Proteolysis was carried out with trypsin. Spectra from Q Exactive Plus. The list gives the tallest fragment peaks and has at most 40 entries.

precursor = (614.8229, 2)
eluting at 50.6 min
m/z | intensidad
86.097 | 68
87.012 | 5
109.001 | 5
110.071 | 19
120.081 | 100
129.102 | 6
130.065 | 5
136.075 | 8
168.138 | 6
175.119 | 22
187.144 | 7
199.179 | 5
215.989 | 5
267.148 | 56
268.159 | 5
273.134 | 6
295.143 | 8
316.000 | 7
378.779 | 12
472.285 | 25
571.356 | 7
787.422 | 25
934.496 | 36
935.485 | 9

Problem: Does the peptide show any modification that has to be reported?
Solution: No, none.

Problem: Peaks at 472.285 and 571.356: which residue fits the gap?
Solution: The distance between the peaks is 99.071, which fits the residue mass of valine (V), 99.068.

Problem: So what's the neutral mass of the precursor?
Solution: Computed: 1227.631 Da. Method: (m/z − 1.00728) × 2.

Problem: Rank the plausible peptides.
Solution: FFFSEVPSLR
Confidence: confident, 99%

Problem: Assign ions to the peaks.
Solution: 120.081 F immonium, 86.097 L/I immonium, 267.148 a2, 934.496 y8, 472.285 y4, 787.422 y7, 175.119 y1, 295.143 b2, 571.356 y5

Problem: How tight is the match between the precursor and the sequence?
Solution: From the calculated m/z, 614.8217, an error of +2.0 ppm follows.